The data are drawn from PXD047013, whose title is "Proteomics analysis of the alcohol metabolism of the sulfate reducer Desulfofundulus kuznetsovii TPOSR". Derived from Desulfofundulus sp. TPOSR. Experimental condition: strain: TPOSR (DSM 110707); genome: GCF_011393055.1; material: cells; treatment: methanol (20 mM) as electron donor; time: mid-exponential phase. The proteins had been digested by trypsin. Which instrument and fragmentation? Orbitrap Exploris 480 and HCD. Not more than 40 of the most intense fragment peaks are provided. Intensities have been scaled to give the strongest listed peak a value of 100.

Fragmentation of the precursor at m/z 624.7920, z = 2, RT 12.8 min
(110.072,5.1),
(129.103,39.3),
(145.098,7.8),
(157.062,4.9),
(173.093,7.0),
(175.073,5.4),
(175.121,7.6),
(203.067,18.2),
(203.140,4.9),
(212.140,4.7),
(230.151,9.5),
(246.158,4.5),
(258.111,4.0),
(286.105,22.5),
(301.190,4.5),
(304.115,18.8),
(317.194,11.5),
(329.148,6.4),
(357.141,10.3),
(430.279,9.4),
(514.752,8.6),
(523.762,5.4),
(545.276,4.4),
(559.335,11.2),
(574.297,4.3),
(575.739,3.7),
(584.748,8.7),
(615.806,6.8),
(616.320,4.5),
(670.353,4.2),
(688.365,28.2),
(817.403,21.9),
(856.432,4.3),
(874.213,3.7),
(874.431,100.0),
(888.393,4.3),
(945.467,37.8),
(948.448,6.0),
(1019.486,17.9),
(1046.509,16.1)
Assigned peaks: y8 at 874.431 | y9 at 945.467 | y6 at 688.365 | b3-H2O at 286.105 | y7 at 817.403 | b3 at 304.115 | b2 at 203.067 | y10 at 1046.509 | y3 at 317.194 | b4-H2O at 357.141 | y4 at 430.279 | y10-H2O 2+ at 514.752 | internal TA-CO at 145.098 | y1 at 175.121 | internal TA at 173.093 | y10 2+ at 523.762 | a2 at 175.073 | y2 at 246.158 | y6-H2O at 670.353 | internal AGE at 258.111
Best match: SDTAGEEEIAAR
Reliability: 99%
Modifications: none
Calculated monoisotopic mass: 1247.5630 Da
Matched intensity: 69%
Cleavages seen: 9 of 11
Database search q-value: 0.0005
Cleavage: one end was not made by the enzyme